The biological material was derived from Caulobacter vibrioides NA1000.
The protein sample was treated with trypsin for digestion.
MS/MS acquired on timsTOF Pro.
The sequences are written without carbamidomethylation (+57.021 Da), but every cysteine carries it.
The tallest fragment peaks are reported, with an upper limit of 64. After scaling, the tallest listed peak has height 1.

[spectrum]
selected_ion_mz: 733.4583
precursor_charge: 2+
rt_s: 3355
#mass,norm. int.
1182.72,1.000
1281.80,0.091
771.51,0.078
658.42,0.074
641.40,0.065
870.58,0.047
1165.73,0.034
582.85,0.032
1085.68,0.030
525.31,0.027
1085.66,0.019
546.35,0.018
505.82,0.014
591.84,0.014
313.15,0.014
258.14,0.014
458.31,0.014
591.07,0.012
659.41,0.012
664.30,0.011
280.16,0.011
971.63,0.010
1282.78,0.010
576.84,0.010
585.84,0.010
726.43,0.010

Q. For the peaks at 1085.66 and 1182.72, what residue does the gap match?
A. The gap comes to 97.06. The residue that fits is proline (P), residue mass 97.05.

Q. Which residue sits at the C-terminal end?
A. That is arginine (R).

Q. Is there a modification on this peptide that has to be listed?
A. No, nothing to report.

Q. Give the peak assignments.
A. 1182.72 is y12, 1281.80 is y13, 771.51 is y7, 658.42 is y6, 641.40 is y13(2+), 870.58 is y8, 582.85 is y12-18(2+), 1085.66 is y11, 505.82 is y10-18(2+), 313.15 is int. PGGT, 258.14 is int. GTV, 458.31 is y4, 971.63 is y9

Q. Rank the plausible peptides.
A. ALVPGGTVILSGLLR
Confidence: firm

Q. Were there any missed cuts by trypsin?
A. Count: 0.

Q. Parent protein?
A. Ribosomal protein L11 methyltransferase (prmA, Q9A838), residues 240 to 254.

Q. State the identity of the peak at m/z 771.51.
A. You are looking at y7 at m/z 771.51, which corresponds to the last 7 residues (ILSGLLR), charge 1+.